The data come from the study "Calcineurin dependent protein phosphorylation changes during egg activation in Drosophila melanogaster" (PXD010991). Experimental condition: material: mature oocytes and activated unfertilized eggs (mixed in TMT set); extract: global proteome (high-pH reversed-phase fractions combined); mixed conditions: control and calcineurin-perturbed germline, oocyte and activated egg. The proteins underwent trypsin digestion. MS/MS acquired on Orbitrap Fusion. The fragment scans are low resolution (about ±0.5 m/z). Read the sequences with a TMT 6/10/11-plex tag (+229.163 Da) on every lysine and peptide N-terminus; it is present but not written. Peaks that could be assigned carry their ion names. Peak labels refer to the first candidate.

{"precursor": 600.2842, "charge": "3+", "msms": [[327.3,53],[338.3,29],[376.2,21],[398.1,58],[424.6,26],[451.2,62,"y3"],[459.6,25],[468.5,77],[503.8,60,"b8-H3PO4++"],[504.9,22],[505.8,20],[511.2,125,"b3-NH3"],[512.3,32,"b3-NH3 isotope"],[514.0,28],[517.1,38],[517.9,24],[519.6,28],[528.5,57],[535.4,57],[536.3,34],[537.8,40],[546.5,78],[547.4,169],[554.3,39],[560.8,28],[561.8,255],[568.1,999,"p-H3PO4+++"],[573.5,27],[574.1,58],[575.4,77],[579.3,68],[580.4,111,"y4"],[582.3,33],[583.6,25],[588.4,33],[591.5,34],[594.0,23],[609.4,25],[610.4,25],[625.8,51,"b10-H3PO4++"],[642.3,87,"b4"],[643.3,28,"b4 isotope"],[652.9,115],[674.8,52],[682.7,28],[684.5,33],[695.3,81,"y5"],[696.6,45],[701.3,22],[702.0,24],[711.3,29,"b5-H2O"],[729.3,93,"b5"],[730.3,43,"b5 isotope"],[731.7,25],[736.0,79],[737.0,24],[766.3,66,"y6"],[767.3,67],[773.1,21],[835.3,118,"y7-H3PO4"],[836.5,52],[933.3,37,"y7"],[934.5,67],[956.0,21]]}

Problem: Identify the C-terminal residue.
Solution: Arginine (R).

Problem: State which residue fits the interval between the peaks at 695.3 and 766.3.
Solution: The separation is 71.0, consistent with alanine (A) at residue mass 71.0.

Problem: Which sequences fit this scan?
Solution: GLQNSHS[Phospho]ADELYR 90%; or GLQNS[Phospho]HSADELYR 10%

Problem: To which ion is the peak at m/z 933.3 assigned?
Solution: The ion at m/z 933.3 is y7, corresponding to the last 7 residues (SADELYR), charge 1+.

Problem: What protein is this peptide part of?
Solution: LD42159p (ReepA, Q8SX60), residues 300 to 312.

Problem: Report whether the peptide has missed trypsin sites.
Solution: No, none.

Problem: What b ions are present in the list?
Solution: b4 and b5.